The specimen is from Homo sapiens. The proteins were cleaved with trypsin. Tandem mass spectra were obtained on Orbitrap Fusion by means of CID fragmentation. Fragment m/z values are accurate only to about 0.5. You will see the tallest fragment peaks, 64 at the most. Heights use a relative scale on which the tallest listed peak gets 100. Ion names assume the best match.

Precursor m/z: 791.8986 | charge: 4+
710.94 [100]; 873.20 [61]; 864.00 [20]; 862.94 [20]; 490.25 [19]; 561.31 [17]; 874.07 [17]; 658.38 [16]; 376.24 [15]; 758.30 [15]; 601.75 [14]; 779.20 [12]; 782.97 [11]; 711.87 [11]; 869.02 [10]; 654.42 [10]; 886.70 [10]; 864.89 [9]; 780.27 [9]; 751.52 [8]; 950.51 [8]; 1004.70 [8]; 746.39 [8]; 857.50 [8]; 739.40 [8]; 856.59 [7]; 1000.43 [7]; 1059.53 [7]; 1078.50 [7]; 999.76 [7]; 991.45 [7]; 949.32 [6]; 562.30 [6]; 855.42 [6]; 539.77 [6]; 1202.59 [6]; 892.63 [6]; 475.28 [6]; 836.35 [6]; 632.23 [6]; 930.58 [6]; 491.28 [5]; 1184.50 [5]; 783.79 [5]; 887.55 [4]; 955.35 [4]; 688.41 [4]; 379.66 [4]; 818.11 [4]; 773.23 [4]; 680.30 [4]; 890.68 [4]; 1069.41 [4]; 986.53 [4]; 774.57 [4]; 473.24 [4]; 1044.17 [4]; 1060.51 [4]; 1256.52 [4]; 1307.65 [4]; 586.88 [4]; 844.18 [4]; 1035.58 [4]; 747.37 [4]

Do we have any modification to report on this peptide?
Yes. On the peptide: a TMT 6/10/11-plex tag on the N-terminus and a TMT 6/10/11-plex tag on K25.

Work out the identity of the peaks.
ion	m/z
y1 +K(tmt)	376.24
y2 +N	490.25
y3 +A	561.31
y5 +NA	746.39
y14 2+	873.20
y16 2+ +NI	986.53
y17 2+ +D	1044.17
b4	680.30
b6 +VG	836.35
b8 +LE	1078.50
b10 2+ +DN	654.42
b11 2+ +I	710.94
b12 2+ +G	739.40
b13 2+ +S	782.97
b17 2+	1004.70
y2-NH3	473.24
y14-H2O 2+	864.00
y2 13C	491.28
y3 13C	562.30
y5 13C	747.37

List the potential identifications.
(tmt)-GTYEVGLEDNIGSNTEVFTYNAANK(tmt), 99%